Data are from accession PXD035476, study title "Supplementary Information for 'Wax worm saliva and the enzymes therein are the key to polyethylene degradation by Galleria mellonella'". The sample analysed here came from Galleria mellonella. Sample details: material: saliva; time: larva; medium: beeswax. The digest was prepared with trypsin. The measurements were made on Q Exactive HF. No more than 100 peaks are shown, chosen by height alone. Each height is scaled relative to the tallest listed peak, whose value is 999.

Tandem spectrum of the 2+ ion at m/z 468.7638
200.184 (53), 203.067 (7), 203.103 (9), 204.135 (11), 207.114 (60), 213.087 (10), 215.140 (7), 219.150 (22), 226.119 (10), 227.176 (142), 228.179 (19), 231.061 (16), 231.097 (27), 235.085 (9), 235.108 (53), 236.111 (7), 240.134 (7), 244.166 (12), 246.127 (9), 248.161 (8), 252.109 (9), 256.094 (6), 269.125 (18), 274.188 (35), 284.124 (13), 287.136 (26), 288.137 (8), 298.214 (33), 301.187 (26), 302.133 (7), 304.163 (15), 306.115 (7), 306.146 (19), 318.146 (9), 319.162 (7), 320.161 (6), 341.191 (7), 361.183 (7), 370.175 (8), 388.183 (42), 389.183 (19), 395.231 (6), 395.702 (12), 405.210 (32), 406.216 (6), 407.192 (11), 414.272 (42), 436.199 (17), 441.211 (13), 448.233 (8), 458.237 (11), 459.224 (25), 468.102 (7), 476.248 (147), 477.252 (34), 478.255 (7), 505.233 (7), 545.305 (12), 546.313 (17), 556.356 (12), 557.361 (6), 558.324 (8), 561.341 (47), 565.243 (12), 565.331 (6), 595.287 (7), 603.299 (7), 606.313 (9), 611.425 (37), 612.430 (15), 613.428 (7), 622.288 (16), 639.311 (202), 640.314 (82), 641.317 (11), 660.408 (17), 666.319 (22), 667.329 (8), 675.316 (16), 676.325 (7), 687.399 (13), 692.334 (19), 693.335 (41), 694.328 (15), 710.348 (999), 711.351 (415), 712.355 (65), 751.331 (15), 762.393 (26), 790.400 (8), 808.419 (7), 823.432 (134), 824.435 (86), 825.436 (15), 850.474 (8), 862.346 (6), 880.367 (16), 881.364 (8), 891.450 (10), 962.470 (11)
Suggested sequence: IIAYATER
Confidence: very high
Other candidates: none found
Modifications: none
Molecular formula: C42H69N11O13
Monoisotopic mass: 935.5076 Da
Precursor error: +5.8 ppm
Share of listed intensity explained: 76%
Backbone bonds with an ion: 6 of 7
Source protein: Beta-hexosaminidase (LOC113519915, A0A6J1WWZ0)
Taxon: Galleria mellonella
Neutral mass: 935.513 Da
Assignments: int TE-28 at 203.10, int AY-28 at 207.11, int TE-18 at 213.09, b2 at 227.18, b2 isotope at 228.18, int TE at 231.10, int AY at 235.11, int AY isotope at 236.11, int ATE-18 at 284.12, y2-17 at 287.14, y2-17 isotope at 288.14, b3 at 298.21, int ATE at 302.13, y2 at 304.16, int AYA at 306.15, y5^2+ at 320.16, y3-17 at 388.18, y3-17 isotope at 389.18, y3 at 405.21, y3 isotope at 406.22, int AYAT at 407.19, y4-18 at 458.24, y4-17 at 459.22, y4 at 476.25, y4 isotope at 477.25, y4 2nd isotope at 478.26, y5-17 at 622.29, y5 at 639.31, y5 isotope at 640.31, y5 2nd isotope at 641.32, y6-18 at 692.33, y6 at 710.35, y6 isotope at 711.35, y6 2nd isotope at 712.36, y7 at 823.43, y7 isotope at 824.44, y7 2nd isotope at 825.44